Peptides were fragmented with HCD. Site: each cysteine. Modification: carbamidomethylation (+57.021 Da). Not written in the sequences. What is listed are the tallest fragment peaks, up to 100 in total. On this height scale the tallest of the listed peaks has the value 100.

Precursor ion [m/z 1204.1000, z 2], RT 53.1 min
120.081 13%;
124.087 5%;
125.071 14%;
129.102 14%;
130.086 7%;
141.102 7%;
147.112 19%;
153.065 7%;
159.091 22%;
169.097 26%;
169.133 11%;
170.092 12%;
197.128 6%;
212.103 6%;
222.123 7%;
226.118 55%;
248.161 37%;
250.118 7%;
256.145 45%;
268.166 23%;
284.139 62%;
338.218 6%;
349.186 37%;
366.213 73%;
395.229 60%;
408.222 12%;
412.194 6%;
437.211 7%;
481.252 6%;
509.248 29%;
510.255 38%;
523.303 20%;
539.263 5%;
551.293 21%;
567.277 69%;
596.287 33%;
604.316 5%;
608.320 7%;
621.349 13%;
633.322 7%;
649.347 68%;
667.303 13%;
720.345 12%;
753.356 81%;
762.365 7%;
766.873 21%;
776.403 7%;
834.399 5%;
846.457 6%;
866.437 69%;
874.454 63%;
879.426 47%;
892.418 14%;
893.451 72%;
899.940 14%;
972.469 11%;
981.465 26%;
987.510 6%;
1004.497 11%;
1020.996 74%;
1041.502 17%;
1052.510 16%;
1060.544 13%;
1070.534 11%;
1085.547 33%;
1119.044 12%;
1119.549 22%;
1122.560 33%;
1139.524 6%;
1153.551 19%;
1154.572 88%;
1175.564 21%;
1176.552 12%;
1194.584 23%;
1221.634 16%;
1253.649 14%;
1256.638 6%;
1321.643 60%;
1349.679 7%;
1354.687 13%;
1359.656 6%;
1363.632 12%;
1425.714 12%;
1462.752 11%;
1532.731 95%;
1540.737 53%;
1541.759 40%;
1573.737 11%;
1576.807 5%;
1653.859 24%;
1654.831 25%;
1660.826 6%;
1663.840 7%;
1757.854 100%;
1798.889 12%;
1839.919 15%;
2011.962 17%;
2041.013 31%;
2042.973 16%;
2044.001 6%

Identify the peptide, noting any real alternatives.
[+42.0106]-GAPVPWPQPNPATADIWGDFTK - strong, 90%

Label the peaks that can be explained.
120.08 → Imm-F
129.10 → y1-H2O
130.09 → y1-NH3
141.10 → int. AP-CO
147.11 → y1
153.07 → b2-H2O
159.09 → Imm-W
169.10 → int. AP
169.13 → int. PV-CO
197.13 → int. PV
212.10 → int. PN
226.12 → int. PQ
248.16 → y2
250.12 → b3-H2O
256.15 → int. PW-CO
268.17 → int. APV
284.14 → int. PW
349.19 → b4-H2O
395.23 → y3
437.21 → int. PQPN
509.25 → int. PWPQ
510.26 → y4
567.28 → y5
720.35 → int. PWPQPN
753.36 → y6
766.87 → y14²⁺
866.44 → y7
879.43 → y16²⁺
972.47 → y17²⁺
981.47 → y8
1021.00 → y18²⁺
1052.51 → y9
1070.53 → y19²⁺
1119.04 → y20²⁺
1119.55 → y20²⁺ isotope
1153.55 → y10
1154.57 → y21²⁺
1321.64 → y12
1532.73 → y14
1541.76 → b15
1654.83 → b16
1757.85 → y16

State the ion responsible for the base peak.
You are looking at y16 at m/z 1757.854, which corresponds to the last 16 residues (PQPNPATADIWGDFTK), charge 1+.

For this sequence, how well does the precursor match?
Expected m/z 1204.0895; deviation +8.7 ppm.